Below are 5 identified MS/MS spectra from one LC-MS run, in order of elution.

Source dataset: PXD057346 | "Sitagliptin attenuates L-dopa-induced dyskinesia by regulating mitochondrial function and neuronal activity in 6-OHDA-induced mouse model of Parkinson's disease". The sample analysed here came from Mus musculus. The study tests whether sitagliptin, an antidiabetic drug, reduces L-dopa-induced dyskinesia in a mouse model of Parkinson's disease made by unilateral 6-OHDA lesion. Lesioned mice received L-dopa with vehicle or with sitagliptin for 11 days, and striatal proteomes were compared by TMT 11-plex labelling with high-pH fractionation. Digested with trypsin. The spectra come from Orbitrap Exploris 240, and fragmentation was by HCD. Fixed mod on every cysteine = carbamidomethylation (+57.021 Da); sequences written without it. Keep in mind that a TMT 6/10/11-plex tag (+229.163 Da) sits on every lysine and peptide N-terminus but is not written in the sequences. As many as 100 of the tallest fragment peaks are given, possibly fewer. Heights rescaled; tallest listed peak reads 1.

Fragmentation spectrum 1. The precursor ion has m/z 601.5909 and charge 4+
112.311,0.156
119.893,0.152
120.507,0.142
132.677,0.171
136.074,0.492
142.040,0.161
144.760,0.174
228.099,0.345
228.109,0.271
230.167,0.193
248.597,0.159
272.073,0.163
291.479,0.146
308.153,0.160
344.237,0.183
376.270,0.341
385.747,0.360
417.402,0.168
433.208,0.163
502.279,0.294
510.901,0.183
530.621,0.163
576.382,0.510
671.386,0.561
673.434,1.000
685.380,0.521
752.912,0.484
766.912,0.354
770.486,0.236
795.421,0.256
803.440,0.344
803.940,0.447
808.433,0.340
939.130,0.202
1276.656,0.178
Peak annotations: 136.074 (immonium Y), 230.167 (tag ion), 376.270 (y1+), 385.747 (y5++), 576.382 (y3+), 673.434 (y4+), 685.380 (b8++), 766.912 (b9++), 770.486 (y5+), 808.433 (b10-H2O++)
Putative peptide: SKRPNPCAYTPPSLK
Assignment confidence: strong

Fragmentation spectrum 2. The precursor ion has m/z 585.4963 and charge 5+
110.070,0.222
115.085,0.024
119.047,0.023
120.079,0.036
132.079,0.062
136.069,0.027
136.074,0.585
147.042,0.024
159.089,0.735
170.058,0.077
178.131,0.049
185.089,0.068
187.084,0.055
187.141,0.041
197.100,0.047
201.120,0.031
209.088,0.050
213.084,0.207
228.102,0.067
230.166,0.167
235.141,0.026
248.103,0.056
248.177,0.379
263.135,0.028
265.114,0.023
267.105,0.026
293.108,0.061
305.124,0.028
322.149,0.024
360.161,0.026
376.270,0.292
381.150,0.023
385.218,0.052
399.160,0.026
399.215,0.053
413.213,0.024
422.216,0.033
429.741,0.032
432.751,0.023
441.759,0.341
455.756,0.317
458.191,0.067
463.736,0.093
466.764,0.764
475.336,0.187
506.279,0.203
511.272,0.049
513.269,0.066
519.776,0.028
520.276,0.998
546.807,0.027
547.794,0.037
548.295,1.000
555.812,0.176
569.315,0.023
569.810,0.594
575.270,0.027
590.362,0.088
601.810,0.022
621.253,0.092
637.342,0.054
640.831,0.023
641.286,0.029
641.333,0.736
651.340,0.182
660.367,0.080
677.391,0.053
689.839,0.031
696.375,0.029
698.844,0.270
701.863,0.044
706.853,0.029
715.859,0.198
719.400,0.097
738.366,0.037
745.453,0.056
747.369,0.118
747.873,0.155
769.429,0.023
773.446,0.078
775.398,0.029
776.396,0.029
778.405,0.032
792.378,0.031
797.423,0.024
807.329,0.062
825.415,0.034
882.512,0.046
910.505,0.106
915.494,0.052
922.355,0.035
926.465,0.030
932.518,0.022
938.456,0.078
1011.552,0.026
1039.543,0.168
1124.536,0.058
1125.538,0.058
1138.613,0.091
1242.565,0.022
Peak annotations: 110.070 (immonium H), 136.074 (immonium Y), 159.089 (immonium W), 185.089 (internal PD-CO), 201.120 (internal SL), 213.084 (internal PD), 230.166 (tag ion), 235.141 (internal VY-CO), 263.135 (internal VY), 265.114 (internal YE-CO), 267.105 (internal HE), 293.108 (internal YE), 376.270 (y1+), 399.160 (internal PDW), 429.741 (y5-NH3++), 455.756 (b6++), 458.191 (internal GRED), 466.764 (y6++), 475.336 (y2+), 511.272 (b7-H2O++), 520.276 (b7++), 548.295 (y7++), 569.810 (b8++), 590.362 (y3+), 641.333 (y8++), 651.340 (b9++), 660.367 (b4+), 689.839 (y9-H2O++), 698.844 (y9++), 706.853 (b10-H2O++), 715.859 (b10++), 719.400 (y4+), 738.366 (y10-H2O++), 745.453 (a5+), 747.369 (y10++), 747.873 (y10++ iso1), 773.446 (b5+), 882.512 (a6+), 910.505 (b6+), 915.494 (y6-NH3+), 932.518 (y6+), 1011.552 (a7+), 1039.543 (b7+), 1138.613 (b8+)
Putative peptide: LTESLHEVYEPDWYGREDVK
Assignment confidence: very strong

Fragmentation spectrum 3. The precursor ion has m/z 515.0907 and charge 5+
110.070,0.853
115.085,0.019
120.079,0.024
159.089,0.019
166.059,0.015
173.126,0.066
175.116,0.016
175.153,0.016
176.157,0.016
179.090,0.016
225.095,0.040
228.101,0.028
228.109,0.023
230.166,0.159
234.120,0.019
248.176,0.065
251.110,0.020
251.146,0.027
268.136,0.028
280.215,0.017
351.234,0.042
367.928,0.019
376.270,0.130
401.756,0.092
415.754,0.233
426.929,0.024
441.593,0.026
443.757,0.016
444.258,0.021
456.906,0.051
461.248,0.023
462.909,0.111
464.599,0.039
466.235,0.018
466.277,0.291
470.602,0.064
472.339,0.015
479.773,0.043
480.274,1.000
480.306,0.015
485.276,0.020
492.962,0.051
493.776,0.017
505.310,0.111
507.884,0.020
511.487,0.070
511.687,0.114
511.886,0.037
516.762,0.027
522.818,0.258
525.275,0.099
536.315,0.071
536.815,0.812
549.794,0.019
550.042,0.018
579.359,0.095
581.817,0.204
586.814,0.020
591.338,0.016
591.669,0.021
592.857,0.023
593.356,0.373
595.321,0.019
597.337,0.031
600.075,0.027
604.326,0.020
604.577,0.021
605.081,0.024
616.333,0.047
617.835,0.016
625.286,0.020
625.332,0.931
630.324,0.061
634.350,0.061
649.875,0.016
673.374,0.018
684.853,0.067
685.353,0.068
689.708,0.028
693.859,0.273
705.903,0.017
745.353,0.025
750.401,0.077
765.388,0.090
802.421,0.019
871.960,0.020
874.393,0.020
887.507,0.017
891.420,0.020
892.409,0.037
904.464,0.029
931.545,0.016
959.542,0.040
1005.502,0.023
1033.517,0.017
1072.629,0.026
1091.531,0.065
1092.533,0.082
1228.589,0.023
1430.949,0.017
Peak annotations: 110.070 (immonium H), 225.095 (internal HS), 230.166 (tag ion), 251.146 (internal LH), 351.234 (b2++), 376.270 (y1+), 415.754 (b3++), 441.593 (b7+++), 461.248 (y5++), 462.909 (y9+++), 466.235 (internal HSIQ), 470.602 (b8+++), 480.274 (b4++), 485.276 (internal SIQR), 505.310 (y2+), 511.487 (p-H2O^5), 511.687 (p-NH3^5), 511.886 (p-NH3^5 iso1), 516.762 (y6-NH3++), 525.275 (y6++), 536.815 (b5++), 581.817 (y7++), 593.356 (b6++), 616.333 (y8-H2O++), 625.332 (y8++), 634.350 (y3+), 684.853 (y9-H2O++), 685.353 (y9-NH3++), 689.708 (b13+++), 693.859 (y9++), 750.401 (y10++), 765.388 (y4+), 904.464 (y5-NH3+), 931.545 (a4+), 959.542 (b4+), 1072.629 (b5+)
Putative peptide: KNEELLHSIQRMEEK
Assignment confidence: very strong

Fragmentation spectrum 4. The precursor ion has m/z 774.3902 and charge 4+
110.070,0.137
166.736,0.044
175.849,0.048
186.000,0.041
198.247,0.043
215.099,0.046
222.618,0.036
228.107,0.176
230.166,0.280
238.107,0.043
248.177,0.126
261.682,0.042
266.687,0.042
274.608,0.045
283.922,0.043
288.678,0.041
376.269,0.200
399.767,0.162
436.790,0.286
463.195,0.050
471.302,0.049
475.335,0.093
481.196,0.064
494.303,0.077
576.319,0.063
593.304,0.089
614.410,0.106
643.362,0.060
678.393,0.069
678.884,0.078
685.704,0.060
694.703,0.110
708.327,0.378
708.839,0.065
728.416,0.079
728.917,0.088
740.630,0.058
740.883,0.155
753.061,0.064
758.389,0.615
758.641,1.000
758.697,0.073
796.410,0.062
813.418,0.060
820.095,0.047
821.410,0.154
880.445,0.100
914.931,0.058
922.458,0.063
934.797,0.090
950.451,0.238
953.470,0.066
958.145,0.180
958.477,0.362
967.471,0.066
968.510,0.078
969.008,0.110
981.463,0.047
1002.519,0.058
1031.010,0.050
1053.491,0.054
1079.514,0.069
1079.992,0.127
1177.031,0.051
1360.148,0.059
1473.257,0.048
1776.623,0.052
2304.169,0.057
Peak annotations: 230.166 (tag ion), 376.269 (y1+), 436.790 (y5++), 475.335 (y2+), 494.303 (y6++), 593.304 (b3+), 614.410 (y3-NH3+), 708.327 (b4+), 758.389 (p-CH4SO++++), 758.641 (p-CH4SO++++ iso1), 796.410 (y18+++), 821.410 (b5+), 914.931 (b14-H2O++), 922.458 (a6+), 950.451 (b6+), 1360.148 (b21++)
Putative peptide: YAEDLEQPERDVATNM[Oxidation]DQIRVK
Assignment confidence: strong

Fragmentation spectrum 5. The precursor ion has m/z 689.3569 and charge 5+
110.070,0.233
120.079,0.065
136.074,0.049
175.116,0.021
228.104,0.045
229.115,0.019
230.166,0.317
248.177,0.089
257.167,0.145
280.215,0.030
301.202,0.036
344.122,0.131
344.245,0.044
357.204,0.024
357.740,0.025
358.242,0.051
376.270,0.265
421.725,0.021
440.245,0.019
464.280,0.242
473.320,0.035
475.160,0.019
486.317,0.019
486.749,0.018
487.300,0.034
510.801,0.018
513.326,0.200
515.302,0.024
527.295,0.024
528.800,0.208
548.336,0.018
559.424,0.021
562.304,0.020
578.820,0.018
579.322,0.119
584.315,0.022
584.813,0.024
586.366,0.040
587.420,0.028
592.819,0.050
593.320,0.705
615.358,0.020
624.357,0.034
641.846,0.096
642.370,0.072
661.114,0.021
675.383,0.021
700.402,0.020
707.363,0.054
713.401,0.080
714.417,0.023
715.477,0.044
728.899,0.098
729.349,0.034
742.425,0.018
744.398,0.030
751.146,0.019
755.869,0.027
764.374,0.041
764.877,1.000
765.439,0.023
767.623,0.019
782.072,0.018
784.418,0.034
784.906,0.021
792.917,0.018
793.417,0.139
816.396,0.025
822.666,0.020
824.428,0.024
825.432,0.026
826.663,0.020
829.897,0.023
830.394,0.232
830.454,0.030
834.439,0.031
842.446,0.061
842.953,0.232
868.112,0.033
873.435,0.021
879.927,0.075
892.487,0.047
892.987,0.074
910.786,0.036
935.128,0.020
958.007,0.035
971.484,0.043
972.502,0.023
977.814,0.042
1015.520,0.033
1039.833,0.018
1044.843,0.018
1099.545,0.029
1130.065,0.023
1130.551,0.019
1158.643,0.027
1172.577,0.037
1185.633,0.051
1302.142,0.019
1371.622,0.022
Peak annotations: 110.070 (immonium H), 229.115 (internal VE), 230.166 (tag ion), 257.167 (y2++), 344.122 (internal PMD), 357.204 (y4++), 358.242 (b2++), 376.270 (y1+), 421.725 (y5++), 464.280 (b4++), 475.160 (internal PMDM), 486.317 (internal KQ), 487.300 (internal EK), 513.326 (y2+), 528.800 (b5++), 559.424 (a1+), 562.304 (y10+++), 584.315 (b6-H2O++), 584.813 (b6-H2O++ iso1), 586.366 (internal VEK), 587.420 (b1+), 593.320 (b6++), 615.358 (internal EKQ), 624.357 (y3-H2O+), 641.846 (b7++), 642.370 (y3+), 707.363 (b8++), 713.401 (y4+), 715.477 (b2+), 728.899 (y8++), 744.398 (internal EKQE), 755.869 (b9-H2O++), 764.877 (b9++), 782.072 (b14+++), 784.418 (y9-H2O++), 784.906 (y9-NH3++), 793.417 (y9++), 824.428 (y5-H2O+), 830.394 (b10++), 834.439 (y10-NH3++), 842.446 (y5+), 842.953 (y10++), 879.927 (b11++), 892.487 (y11++), 892.987 (y11++ iso1), 910.786 (b17+++), 958.007 (y12++), 971.484 (y6+), 1015.520 (y13++), 1099.545 (y7+), 1185.633 (b6+)
Putative peptide: KQPDEEPMDMVVEKQEEAEHK
Assignment confidence: very strong